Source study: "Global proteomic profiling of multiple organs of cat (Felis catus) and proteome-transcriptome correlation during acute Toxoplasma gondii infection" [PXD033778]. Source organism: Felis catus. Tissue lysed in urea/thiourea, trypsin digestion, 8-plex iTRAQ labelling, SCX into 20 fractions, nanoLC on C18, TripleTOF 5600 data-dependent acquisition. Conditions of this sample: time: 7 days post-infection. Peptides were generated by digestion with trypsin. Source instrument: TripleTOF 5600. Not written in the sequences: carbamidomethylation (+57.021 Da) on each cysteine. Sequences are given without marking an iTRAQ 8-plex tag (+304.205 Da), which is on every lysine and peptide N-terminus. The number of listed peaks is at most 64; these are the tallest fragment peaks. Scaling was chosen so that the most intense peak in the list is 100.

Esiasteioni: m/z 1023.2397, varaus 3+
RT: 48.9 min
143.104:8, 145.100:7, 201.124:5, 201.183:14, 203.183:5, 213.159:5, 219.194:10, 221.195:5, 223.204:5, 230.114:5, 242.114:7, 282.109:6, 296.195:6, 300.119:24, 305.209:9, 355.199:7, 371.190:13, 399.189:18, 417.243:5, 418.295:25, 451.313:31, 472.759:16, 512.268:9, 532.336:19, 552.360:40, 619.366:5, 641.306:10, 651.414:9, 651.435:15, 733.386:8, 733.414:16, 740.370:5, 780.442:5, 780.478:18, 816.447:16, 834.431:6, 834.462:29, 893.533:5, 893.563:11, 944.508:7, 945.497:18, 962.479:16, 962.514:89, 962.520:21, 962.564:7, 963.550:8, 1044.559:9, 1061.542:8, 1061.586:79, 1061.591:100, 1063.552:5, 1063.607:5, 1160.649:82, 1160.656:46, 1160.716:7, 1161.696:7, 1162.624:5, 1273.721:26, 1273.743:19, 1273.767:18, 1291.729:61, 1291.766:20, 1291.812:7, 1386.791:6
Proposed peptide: LNSNTQVVLLSATMPSDVLEVTK
How sure: 99%
Alternative assignments: -
Mods: only the fixed ones; Chemical formula: C120[13C]14H231N33[15N]2O43S; Theoretical neutral mass: 3066.7096 Da; Bonds covered: 15 of 22; Observed mass: 3066.697 Da; Stretches of unproven order: L10-M14, P15-V18
Assigned peaks:
ion	m/z
internal LS	201.124
internal VL	213.159
internal TQ	230.114
internal PSD-H2O	282.109
internal PSD	300.119
internal PSDV	399.189
b1	418.295
y1	451.313
internal PSDVL	512.268
b2	532.336
y2	552.360
b3	619.366
y3	651.435
b4	733.414
y4	780.478
b5-H2O	816.447
b5	834.462
y5	893.563
b6-H2O	944.508
b6-NH3	945.497
b6	962.520
b7-NH3	1044.559
b7	1061.591
b8	1160.656
y9-H2O	1273.721
b9	1273.743
y9	1291.729